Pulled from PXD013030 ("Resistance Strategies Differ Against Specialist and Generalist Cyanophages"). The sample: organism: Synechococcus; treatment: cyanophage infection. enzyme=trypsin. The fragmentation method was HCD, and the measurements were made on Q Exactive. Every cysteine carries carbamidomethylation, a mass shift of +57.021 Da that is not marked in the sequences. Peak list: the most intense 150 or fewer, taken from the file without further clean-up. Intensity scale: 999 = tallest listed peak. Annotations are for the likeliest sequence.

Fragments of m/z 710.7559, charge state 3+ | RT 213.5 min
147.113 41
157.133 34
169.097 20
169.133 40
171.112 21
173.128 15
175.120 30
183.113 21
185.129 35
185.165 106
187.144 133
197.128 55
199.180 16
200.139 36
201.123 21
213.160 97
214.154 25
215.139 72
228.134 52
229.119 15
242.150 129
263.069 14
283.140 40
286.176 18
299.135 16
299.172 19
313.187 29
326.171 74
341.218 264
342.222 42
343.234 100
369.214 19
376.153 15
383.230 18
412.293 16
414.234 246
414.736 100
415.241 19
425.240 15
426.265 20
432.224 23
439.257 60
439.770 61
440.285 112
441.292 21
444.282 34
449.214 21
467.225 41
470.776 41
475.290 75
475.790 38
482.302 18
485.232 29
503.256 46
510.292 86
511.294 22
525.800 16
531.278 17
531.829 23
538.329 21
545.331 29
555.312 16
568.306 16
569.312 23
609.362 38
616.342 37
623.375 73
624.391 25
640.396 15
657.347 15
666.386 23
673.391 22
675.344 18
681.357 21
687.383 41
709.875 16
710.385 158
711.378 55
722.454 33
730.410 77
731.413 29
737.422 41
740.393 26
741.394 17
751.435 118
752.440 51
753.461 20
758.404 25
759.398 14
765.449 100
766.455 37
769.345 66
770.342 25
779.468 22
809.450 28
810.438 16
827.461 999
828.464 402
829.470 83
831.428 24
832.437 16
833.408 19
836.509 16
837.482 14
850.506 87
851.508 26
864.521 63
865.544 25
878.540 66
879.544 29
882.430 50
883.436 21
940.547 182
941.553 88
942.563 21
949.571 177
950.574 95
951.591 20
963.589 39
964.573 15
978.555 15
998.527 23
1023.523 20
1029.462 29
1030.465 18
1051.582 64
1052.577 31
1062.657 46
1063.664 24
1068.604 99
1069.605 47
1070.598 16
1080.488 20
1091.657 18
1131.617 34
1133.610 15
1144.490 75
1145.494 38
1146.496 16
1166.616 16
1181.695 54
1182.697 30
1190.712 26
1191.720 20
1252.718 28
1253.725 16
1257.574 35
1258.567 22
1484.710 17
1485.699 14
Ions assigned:
y(1)	147.11
y(3)	343.23
y(4)	444.28
y(5)	545.33
y(6)	673.39
y(7)	730.41
y(8)	827.46
y(8)++	414.23
y(9)	940.55
y(9)++	470.78
y(10)	1068.60
y(11)	1181.70
y(12)	1252.72
b(2)	213.16
b(3)	341.22
b(4)	440.29
b(7)	765.45
b(8)	878.54
b(9)	949.57
b(10)	1062.66
b(11)	1190.71
y(8)-H2O	809.45
y(8)-NH3	810.44
y(10)-NH3	1051.58
y(10)-H2O++	525.80
y(16)-NH3++	837.48
a(2)	185.17
a(4)	412.29
int(LA-CO)	157.13
int(VP-CO)	169.13
int(LA)	185.13
int(VP)	197.13
int(QV-CO)	200.14
int(VE-CO)	201.12
int(LQ-CO)	214.15
int(QV)	228.13
int(VE)	229.12
int(LQ)	242.15
int(PGQ)	283.14
int(ALQ)	313.19
int(PVE)	326.17
int(VPVE)	425.24
int(PVEL)	439.26
int(PGQTT)	485.23
int(PVELA)	510.29
int(PVELAL)	623.38
b(3) isotope	342.22
y(8)++ isotope	414.74
y(8)++ 2nd isotope	415.24
b(4) isotope	441.29
int(PVELA) isotope	511.29
y(7) isotope	731.41
b(7) isotope	766.46
y(8) isotope	828.46
y(8) 2nd isotope	829.47
b(8) isotope	879.54
y(9) isotope	941.55
y(9) 2nd isotope	942.56
b(9) isotope	950.57
y(10)-NH3 isotope	1052.58
b(10) isotope	1063.66
y(10) isotope	1069.61
y(11) isotope	1182.70
b(11) isotope	1191.72
y(12) isotope	1253.73
Matches:
  VLQVPVELALQLPGQTTPVK (0.99)
PTMs: none
Calculated monoisotopic mass: 2129.2460 Da
Error: -0.1 ppm
Explained intensity: 65%
Cleavages seen: 15 of 19
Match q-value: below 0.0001
Precursor neutral mass: 2129.246 Da
Stretches of unproven order: V1-L2, P5-E7, P18-V19